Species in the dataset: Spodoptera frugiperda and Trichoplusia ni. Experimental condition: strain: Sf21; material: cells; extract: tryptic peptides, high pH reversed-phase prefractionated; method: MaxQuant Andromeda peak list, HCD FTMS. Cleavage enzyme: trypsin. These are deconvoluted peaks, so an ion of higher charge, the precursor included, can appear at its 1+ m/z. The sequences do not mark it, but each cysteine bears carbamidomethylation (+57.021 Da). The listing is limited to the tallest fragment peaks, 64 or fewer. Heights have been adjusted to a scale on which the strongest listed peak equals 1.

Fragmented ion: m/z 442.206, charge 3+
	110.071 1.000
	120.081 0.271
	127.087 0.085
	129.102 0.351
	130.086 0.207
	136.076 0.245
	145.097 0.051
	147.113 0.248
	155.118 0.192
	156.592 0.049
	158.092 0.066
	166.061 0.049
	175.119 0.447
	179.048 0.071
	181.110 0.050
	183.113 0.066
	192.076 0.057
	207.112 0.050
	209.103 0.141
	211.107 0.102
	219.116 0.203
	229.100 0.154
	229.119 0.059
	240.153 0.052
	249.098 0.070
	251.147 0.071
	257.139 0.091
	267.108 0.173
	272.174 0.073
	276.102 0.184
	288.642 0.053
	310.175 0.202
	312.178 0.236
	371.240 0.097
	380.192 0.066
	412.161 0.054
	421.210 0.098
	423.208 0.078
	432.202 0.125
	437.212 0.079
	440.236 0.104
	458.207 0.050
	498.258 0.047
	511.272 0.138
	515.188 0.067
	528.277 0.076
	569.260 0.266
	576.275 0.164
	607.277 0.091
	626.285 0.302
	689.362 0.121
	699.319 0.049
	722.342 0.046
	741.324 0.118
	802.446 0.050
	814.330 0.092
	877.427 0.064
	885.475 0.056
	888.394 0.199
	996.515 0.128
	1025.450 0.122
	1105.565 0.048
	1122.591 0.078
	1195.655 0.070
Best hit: [+27.9949]-VTAHFDDAQHR
Est. probability: 85%
Alternative assignments: n/a
Modified residues: formylation on the N-terminus
Molecular formula: C56H81N19O19
Monoisotopic mass: 1323.5956 Da
Explained intensity: 38%
Cleavages seen: 8 of 10
Order not fixed by the main ion series: V1-T2
Interpreted peaks: 110.071 immonium H; 175.119 y1; 120.081 immonium F; 312.178 y2; 888.394 y7; 511.272 y4; 1025.450 y8; 741.324 y6; 440.236 y3; 211.107 b2-H2O; 814.330 b7; 437.212 b4; 423.208 y3-NH3; 515.188 internal-HFDD; 158.092 y1-NH3; 229.119 b2; 156.592 y2(2+)